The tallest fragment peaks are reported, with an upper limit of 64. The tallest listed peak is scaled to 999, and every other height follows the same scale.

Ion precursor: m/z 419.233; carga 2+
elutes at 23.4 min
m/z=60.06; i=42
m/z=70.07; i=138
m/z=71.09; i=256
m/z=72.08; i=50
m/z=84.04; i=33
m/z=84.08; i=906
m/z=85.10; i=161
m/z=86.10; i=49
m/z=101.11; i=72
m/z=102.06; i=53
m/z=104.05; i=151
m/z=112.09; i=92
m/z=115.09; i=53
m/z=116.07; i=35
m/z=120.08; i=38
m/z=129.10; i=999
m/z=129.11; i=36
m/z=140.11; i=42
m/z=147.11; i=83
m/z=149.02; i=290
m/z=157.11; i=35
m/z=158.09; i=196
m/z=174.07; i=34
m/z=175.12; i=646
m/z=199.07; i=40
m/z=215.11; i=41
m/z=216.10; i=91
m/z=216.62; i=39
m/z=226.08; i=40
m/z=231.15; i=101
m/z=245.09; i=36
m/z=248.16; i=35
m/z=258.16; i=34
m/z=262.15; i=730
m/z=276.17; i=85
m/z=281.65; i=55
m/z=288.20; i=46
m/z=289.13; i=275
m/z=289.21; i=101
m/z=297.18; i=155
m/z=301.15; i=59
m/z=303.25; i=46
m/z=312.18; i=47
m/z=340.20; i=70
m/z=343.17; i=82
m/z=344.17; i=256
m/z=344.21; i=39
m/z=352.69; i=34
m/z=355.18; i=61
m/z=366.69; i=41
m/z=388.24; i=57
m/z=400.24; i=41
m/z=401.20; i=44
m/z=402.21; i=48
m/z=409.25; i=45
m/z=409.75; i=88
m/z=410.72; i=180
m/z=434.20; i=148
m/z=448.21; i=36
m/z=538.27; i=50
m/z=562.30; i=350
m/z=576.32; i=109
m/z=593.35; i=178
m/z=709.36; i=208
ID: KFKGDSR (confidence 99%)
Modified residues: none; Monoisotopic mass: 836.4505 Da; Share of listed intensity explained: 48%; Bonds covered: 6 of 6; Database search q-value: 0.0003; Measured neutral mass: 836.451 Da; Residues the ladder does not order: none
Fragment annotation: immonium K-NH3 at 84.08; y2 at 262.15; y1 at 175.12; y5 at 562.30; y6 at 709.36; y1-NH3 at 158.09; precursor-NH3(2+) at 410.72; y4 at 434.20; b5 at 576.32; b4(2+) at 231.15; immonium R-NH3 at 112.09; b2 at 276.17; a1 at 101.11; y6(2+) at 355.18; internal KGD at 301.15; y5(2+) at 281.65; immonium F at 120.08; immonium R at 129.11; y1-H2O at 157.11; b2-H2O at 258.16

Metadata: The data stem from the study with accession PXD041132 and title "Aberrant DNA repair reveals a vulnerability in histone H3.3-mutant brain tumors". The sample originates from Homo sapiens. Sample details: strain: U2OS; material: cells (histone gel bands from total extract). The proteins were cleaved with trypsin. These are HCD spectra acquired on Q Exactive HF.